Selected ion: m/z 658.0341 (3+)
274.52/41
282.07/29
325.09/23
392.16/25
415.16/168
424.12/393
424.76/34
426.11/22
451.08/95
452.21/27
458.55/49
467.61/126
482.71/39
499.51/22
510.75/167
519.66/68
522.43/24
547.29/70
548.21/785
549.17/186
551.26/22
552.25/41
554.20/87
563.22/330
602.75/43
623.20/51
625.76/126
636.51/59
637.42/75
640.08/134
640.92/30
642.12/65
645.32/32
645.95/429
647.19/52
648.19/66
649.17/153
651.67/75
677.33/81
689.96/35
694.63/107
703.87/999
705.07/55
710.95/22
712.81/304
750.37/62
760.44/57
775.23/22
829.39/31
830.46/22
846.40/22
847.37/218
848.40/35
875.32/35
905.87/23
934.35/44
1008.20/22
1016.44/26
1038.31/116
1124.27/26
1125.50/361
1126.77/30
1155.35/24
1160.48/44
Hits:
- [TMTpro]-SPTSPTYSPTTPK[TMTpro] (very strong)
Formula: C76[13C]14H144N16[15N]4O28; Precursor mass error: -0.3 ppm; Share of listed intensity explained: 65%; Backbone bonds with an ion: 9 of 12; Protein's organism: Mus musculus; Neutral mass: 1971.080 Da
Labelled peaks: b1 at 392.16, y5^2+ at 424.12, y1 at 451.08, y1 iso1 at 452.21, y6^2+ at 467.61, b7-H2O^2+ at 510.75, b7^2+ at 519.66, y2 at 548.21, b8-H2O^2+ at 554.20, b8^2+ at 563.22, y9^2+ at 648.19, y3 at 649.17, b4 at 677.33, b11-H2O^2+ at 703.87, b11^2+ at 712.81, y4 at 750.37, y5-H2O at 829.39, y5 at 847.37, y5 iso1 at 848.40, b6 at 875.32, y6 at 934.35, b7 at 1038.31, b8 at 1125.50

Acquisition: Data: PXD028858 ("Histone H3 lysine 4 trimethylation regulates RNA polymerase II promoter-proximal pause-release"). The specimen is from Mus musculus. Sample conditions: strain: E14 embryonic stem cells, DPY30-mAID; material: cells; extract: immunoprecipitate; mixed conditions: vehicle (DMSO) 0 h and auxin 8 h; anti-RNA polymerase II and IgG control pull-downs. Proteolysis was carried out with trypsin. Precursors were fragmented using CID; instrument: Orbitrap Fusion Lumos. Fragment masses are of low resolution, good to about 0.5 m/z.